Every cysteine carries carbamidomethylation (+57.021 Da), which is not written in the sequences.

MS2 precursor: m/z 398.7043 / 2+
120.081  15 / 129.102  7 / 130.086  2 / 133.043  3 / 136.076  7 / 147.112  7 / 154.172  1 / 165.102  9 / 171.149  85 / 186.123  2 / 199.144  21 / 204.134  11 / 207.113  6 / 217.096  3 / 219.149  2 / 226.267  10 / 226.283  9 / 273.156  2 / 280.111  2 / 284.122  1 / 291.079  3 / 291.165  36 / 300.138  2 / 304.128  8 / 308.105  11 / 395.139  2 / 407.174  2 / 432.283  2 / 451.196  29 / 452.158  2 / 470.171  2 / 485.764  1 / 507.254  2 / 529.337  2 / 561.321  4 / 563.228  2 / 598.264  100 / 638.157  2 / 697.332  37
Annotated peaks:
147.11 y1
204.13 y2
291.17 y3
451.20 y4
598.26 y5
697.33 y6
199.14 b2
129.10 y1-18
130.09 y1-17
186.12 y2-18
273.16 y3-18
217.10 y4-18^2+
171.15 a2
280.11 internal FC-28
308.11 internal FC
395.14 internal FCS
407.17 internal VFC
452.16 internal FCSG
120.08 imm F
133.04 imm C(cam)
Top hit: VVFCSGK
Confidence in the match: firm, 99%
Mods: only the fixed ones | Mass error: -1.1 ppm | Share of listed intensity explained: 83% | Bonds covered: 6 of 6 | Protein match: 2-oxoglutarate dehydrogenase, mitochondrial (CHLRE_12g537200v5, A0A2K3D581) | Residues: 916-922 | Neutral mass: 795.394 Da | Stretches of unproven order: none

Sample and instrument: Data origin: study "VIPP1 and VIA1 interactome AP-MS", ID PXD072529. The study's record names Synechocystis sp. PCC 6803 and Chlamydomonas reinhardtii. Conditions of this sample: extract: co-immunoprecipitation eluate, in-gel trypsin digest. For digestion, trypsin was used. Fragmentation used: HCD.